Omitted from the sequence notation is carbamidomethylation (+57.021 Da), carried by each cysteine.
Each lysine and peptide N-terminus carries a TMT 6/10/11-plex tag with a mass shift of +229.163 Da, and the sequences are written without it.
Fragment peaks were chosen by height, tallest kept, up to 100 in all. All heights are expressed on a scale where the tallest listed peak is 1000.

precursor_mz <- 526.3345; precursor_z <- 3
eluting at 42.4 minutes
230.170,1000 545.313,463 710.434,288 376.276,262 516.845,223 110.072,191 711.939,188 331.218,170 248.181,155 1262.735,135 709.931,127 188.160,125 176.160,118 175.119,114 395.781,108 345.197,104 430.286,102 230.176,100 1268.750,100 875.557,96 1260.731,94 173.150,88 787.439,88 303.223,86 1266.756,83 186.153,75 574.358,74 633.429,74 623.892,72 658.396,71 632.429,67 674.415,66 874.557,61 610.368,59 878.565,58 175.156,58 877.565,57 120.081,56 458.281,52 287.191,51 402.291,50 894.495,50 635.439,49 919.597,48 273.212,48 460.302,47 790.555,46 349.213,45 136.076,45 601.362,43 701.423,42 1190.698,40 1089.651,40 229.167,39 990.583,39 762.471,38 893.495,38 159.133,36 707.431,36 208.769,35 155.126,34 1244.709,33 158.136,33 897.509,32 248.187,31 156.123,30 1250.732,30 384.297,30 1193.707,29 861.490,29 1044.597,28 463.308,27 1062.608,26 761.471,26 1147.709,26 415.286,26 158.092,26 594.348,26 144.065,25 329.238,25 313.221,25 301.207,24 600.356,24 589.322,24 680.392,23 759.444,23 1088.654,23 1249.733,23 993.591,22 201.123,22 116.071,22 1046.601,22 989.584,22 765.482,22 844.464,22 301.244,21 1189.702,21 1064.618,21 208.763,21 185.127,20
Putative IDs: {"TVDIEGKK": "firm"}
Formula: C62[13C]12H128N13[15N]3O20; Precursor mass error: +0.8 ppm; Bond coverage: 7 of 7; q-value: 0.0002; Protein: Ras-related protein Rab-13 (RAB13, P51153); Stretches of unproven order: none
Peak assignments: [(230.170, "tag ion"), (545.313, "b3"), (376.276, "y1"), (516.845, "y5++"), (331.218, "b1"), (395.781, "y3++"), (430.286, "b2"), (787.439, "b5"), (303.223, "a1"), (574.358, "y6++"), (623.892, "y7++"), (658.396, "b4"), (402.291, "a2"), (919.597, "y4"), (460.302, "y4++"), (790.555, "y3"), (601.362, "b7++"), (1147.709, "y6"), (759.444, "a5"), (844.464, "b6")]

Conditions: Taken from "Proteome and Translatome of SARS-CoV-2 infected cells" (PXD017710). The sample comes from Homo sapiens. Sample details: run type: fraction series; material: cells; fraction: 5. Proteolysis: trypsin. Spectra were acquired by HCD fragmentation; the instrument was Q Exactive HF.